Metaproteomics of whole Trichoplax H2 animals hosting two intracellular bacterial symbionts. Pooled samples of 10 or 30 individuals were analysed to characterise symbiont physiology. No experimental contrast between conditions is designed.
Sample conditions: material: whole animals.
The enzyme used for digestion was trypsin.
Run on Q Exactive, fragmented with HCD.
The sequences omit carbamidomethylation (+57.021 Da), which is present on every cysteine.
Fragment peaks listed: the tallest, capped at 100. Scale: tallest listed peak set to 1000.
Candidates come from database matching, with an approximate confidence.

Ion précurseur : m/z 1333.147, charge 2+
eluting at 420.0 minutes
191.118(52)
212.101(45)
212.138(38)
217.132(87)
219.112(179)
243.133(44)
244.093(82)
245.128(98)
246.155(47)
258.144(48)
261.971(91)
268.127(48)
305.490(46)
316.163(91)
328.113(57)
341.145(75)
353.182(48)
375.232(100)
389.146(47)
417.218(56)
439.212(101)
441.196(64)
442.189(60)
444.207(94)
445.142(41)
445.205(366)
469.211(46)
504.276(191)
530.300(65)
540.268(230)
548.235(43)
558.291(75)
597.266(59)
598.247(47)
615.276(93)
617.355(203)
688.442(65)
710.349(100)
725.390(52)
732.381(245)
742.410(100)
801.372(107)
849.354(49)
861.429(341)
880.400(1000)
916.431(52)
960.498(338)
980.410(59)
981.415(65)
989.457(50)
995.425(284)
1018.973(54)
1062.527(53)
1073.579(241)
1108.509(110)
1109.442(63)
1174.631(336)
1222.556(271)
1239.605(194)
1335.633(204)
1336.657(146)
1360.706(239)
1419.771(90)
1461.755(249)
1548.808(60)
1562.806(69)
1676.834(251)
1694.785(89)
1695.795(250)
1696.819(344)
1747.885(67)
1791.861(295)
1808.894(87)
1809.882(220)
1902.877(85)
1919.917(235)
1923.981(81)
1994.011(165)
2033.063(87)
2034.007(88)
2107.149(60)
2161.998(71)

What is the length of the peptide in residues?
The peptide has 23 residues.

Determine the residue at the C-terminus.
Arginine, written R.

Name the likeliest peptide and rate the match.
1. STPFAELQDNTTWTLVEDIESLR	99%

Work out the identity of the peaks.
* 445.205 = internal PFAE
* 861.429 = y7
* 960.498 = y8
* 1174.631 = y10
* 1791.861 = y15
* 1676.834 = y14
* 1461.755 = y12
* 732.381 = y6
* 1073.579 = y9
* 1360.706 = y11
* 1919.917 = y16
* 617.355 = y5
* 504.276 = y4
* 375.232 = y3
* 615.276 = b6-H2O
* 316.163 = internal PFA
* 1902.877 = y16-NH3
* 558.291 = internal PFAEL
* 2161.998 = b19
* 1562.806 = y13
* 989.457 = b9
* 268.127 = b3-H2O
* 258.144 = a3

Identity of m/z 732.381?
m/z 732.381 is y6: the last 6 residues (DIESLR), charge 1+.

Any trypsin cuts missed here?
It has none.

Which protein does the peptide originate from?
Proline iminopeptidase (TRIADDRAFT_37422, B3RT61, Trichoplax adhaerens), residues 80 to 102.